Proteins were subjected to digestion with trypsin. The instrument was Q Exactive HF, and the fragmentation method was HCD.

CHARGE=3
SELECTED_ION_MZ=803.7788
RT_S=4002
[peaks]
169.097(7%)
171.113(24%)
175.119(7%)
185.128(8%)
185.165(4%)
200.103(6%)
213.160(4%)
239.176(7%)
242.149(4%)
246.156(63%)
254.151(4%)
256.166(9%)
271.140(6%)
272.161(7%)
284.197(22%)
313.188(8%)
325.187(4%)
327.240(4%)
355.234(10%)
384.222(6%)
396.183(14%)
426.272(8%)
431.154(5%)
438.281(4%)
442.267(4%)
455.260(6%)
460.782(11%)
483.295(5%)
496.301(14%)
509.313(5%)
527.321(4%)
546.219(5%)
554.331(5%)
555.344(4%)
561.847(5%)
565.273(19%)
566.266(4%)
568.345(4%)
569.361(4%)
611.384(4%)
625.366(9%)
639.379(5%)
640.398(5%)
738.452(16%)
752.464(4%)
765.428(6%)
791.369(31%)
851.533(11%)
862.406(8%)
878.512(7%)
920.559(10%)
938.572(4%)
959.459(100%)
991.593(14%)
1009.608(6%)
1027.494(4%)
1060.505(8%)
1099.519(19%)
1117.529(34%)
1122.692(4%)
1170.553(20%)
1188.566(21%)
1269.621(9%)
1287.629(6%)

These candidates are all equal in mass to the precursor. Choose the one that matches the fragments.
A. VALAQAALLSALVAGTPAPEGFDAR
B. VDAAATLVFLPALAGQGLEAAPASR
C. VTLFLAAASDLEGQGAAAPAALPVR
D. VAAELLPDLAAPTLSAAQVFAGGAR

Option A. The number of matched b and y ions is 21 for A, 1 for B, 1 for C and 4 for D.

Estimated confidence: 99%
Matched peaks: 169.097 internal PA; 171.113 b2; 175.119 y1; 185.128 internal AL; 185.165 internal LV-CO; 200.103 internal AQ; 213.160 internal LV; 246.156 y2; 254.151 internal LSA-H2O; 256.166 internal ALA; 271.140 internal AQA; 272.161 internal LSA; 284.197 b3; 313.188 internal LAQ; 327.240 a4; 355.234 b4; 384.222 internal ALAQ; 483.295 b5; 546.219 internal PEGFD; 554.331 b6; 565.273 y5; 625.366 b7; 738.452 b8; 791.369 y7; 851.533 b9; 862.406 y8; 920.559 b10-H2O; 938.572 b10; 959.459 y9; 991.593 b11-H2O; 1009.608 b11; 1060.505 y10; 1099.519 y11-H2O; 1117.529 y11; 1122.692 b12; 1170.553 y12-H2O; 1188.566 y12; 1269.621 y13-H2O; 1287.629 y13